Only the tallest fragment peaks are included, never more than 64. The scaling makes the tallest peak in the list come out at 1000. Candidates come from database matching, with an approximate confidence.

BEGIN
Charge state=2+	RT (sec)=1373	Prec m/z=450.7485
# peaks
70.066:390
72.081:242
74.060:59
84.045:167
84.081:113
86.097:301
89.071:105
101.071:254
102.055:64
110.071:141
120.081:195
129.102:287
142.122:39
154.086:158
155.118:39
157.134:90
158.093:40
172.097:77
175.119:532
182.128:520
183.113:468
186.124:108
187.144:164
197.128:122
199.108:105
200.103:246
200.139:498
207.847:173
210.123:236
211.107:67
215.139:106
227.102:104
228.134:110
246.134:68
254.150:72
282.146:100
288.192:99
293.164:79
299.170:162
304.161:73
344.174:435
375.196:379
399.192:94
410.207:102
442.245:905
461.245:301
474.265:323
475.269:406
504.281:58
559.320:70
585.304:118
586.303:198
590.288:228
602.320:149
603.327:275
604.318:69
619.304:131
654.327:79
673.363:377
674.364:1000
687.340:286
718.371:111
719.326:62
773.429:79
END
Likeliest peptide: QVAQVAER - confident, 99%
Share of listed intensity explained: 30%
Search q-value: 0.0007
Neutral mass: 899.482 Da
Peak assignments: 72.081 is imm V | 84.045 is imm E-H2O | 101.071 is a1 | 102.055 is imm E | 158.093 is y1-NH3 | 175.119 is y1 | 200.139 is a2 | 210.123 is b2-H2O | 211.107 is b2-NH3 | 228.134 is b2 | 282.146 is b3-NH3 | 299.170 is b3 | 304.161 is y2 | 375.196 is y3 | 410.207 is b4-NH3 | 474.265 is y4 | 585.304 is y5-NH3 | 602.320 is y5 | 673.363 is y6

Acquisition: Origin (species): Amycolatopsis mediterranei S699. Experimental condition: material: cells. Protease for the digest: trypsin. Mass spectrometer used: Q Exactive.